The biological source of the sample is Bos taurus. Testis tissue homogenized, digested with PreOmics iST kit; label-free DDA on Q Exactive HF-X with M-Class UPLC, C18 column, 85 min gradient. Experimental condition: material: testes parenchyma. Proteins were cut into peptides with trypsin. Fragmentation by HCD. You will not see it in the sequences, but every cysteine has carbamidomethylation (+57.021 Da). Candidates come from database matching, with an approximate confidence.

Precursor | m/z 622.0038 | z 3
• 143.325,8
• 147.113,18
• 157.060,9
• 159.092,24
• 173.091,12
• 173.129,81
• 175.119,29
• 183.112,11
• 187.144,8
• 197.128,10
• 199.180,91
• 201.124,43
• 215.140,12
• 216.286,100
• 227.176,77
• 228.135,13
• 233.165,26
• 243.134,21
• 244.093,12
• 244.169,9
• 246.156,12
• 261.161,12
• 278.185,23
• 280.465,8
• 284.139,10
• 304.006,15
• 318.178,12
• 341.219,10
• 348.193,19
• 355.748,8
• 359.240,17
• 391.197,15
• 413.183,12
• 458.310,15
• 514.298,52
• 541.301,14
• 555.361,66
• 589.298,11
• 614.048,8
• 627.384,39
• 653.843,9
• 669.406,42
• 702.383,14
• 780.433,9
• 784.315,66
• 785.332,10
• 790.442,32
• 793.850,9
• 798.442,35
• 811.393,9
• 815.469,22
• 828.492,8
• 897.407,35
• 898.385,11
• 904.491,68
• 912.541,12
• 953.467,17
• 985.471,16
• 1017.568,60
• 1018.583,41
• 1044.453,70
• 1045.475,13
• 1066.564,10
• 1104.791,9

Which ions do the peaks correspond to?
y1 +R 175.119, y2 +A 246.156, y3 +L 359.240, y4 +V 458.310, y5 +P 555.361, y5(2+) 278.185, y6 +N 669.406, y7 +E 798.442, b2 +IL 227.176, b5 +ANE 541.301, b8 +PWE 953.467, b9 +L 1066.564, y7-18 780.433, y11-17(2+) 653.843, a2 199.180, internal EPW 413.183, immonium W 159.092

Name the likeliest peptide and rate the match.
ILANEPWELENPVLAR (prob. 99%)
Probable second peptide in the scan: ILLNYLPLER (2+), giving y4 514.298, y5 627.384, y6 790.442, y7 904.491, y8 1017.568